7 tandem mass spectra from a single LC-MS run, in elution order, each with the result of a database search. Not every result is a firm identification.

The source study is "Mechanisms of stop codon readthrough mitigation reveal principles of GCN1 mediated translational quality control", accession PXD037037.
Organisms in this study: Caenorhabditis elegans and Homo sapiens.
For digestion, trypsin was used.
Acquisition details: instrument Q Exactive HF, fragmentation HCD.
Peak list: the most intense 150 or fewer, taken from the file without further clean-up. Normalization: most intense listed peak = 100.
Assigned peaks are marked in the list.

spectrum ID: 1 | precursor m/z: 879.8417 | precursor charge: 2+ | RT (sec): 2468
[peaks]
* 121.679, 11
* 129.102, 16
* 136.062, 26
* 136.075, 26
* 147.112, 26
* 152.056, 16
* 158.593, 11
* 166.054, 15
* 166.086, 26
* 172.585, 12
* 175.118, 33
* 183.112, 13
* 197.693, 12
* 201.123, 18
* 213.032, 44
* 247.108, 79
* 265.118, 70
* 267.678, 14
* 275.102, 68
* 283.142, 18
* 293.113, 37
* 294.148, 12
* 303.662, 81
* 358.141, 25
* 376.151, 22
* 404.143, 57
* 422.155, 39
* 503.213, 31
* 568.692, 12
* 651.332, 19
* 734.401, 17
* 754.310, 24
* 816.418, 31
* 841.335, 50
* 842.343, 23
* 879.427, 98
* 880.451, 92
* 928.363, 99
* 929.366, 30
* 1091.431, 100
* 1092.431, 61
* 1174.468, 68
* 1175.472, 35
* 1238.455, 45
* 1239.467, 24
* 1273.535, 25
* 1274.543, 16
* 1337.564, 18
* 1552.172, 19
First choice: no confident match

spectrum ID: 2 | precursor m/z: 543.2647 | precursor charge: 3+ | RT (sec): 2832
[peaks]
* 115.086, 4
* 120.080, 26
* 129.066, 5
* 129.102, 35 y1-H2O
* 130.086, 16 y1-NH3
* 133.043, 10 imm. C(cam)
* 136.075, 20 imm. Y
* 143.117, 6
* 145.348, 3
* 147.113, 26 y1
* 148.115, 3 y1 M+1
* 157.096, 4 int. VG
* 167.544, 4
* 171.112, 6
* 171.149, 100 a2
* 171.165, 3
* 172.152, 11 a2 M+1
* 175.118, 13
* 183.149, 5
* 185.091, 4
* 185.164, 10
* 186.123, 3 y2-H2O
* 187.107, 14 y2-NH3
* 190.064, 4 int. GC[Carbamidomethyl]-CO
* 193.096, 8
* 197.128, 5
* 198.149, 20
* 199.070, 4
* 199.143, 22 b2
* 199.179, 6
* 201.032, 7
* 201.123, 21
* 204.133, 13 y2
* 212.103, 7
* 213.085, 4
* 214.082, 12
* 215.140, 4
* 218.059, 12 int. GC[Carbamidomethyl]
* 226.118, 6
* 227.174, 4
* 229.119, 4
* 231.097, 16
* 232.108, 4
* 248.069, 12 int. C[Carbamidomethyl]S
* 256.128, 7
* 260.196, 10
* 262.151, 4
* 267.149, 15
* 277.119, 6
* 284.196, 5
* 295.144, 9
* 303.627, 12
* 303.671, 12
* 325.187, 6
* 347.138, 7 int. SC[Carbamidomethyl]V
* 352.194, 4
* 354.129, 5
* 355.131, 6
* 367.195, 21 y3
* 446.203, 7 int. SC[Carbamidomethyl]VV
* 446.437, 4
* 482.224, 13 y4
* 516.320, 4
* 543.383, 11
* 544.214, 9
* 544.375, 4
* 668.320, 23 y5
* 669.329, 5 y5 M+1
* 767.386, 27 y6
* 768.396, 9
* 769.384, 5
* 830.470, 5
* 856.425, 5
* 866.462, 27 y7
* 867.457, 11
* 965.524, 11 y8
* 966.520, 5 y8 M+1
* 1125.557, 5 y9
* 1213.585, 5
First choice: VVGC[Carbamidomethyl]SC[Carbamidomethyl]VVVK[Carboxymethyl]DYGK (moderate)

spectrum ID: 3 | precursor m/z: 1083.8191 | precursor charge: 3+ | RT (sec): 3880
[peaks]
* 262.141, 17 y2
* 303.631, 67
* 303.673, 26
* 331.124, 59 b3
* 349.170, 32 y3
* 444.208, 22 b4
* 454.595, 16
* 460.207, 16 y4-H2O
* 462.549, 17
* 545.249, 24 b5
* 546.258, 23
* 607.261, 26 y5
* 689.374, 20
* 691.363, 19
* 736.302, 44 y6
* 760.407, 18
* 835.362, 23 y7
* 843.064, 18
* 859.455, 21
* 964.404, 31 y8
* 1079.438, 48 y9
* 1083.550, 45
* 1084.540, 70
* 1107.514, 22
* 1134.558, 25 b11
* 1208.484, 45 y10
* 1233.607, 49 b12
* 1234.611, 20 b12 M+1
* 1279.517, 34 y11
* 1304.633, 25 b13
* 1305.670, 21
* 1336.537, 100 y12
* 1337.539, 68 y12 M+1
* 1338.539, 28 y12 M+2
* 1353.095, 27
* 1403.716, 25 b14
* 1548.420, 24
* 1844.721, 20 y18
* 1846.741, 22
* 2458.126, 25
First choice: SDQLTPQGHVAVAVGSGGSYGAEDEVEEESDK via the M+2 peak (very strong)

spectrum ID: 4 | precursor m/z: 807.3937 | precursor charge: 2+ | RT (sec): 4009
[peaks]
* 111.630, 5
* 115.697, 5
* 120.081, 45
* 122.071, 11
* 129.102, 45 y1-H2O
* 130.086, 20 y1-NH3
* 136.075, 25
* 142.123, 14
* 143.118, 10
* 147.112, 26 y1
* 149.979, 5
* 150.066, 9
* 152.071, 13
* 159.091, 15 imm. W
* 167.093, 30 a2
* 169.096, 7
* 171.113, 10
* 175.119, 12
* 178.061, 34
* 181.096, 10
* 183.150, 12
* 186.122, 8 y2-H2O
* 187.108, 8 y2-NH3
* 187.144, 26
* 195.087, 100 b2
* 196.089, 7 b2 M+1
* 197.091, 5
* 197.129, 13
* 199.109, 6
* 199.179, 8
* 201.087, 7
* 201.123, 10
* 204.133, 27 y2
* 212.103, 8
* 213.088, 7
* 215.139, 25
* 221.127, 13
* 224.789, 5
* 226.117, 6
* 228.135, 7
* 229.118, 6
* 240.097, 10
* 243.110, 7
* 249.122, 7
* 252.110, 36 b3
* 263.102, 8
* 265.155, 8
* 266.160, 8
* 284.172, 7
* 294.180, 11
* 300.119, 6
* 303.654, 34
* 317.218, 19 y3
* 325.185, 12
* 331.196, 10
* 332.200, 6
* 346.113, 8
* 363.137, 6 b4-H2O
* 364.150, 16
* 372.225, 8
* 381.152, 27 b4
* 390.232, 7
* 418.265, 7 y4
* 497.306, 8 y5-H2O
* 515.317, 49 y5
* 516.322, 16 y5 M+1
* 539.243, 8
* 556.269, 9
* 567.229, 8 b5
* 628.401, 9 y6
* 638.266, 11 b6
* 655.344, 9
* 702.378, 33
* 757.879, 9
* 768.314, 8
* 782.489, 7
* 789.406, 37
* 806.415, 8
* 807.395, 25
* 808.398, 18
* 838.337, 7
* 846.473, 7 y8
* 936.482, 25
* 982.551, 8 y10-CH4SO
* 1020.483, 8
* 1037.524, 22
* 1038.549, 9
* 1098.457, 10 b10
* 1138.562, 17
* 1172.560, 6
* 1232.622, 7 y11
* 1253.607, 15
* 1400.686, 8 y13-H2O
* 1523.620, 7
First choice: GHGEWAEAM[Oxidation]LPTLGK via the M+1 peak (very strong)

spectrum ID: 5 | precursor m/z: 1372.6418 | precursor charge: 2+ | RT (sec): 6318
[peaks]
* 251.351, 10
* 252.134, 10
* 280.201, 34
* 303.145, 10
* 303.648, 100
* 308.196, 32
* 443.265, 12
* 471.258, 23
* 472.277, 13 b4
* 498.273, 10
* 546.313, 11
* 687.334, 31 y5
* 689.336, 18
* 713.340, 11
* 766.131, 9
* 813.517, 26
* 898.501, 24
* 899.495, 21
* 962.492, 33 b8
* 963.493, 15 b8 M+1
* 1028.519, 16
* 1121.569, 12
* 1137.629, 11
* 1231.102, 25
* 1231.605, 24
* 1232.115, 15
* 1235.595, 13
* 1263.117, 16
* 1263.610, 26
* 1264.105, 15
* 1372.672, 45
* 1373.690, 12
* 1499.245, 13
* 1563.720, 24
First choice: LTEKQAQYLGMSC[Carbamidomethyl]DGPFKPDHYR via the M+3 peak (weak)

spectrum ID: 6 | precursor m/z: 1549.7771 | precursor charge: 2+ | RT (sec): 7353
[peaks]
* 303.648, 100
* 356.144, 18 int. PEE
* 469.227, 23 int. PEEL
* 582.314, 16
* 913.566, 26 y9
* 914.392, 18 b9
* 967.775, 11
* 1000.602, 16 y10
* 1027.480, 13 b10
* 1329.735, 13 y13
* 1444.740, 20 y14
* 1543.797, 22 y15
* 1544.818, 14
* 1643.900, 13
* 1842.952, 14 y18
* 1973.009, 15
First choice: ASSEAPEELIVEAEVVDAEESPSATVVVIK via the M+1 peak (strong)

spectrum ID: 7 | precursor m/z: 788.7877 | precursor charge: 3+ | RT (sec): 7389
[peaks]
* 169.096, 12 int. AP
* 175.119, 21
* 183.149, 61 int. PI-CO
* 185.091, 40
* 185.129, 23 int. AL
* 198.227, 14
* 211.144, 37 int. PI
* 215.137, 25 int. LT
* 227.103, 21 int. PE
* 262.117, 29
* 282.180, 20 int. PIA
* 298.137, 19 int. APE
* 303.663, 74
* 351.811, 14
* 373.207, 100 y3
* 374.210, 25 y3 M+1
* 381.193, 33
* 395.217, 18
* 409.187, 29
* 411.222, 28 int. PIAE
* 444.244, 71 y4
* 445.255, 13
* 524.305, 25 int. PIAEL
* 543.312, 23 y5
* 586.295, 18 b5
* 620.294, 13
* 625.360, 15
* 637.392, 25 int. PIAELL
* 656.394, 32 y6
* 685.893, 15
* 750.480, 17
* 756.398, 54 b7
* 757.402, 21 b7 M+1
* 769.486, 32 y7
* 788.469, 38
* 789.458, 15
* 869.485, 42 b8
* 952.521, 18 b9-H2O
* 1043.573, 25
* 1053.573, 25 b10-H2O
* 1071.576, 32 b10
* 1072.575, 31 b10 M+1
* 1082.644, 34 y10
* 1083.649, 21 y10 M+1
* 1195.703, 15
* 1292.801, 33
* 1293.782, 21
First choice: VDRNTVALTTPIAELLIVAPEK via the M+1 peak (strong)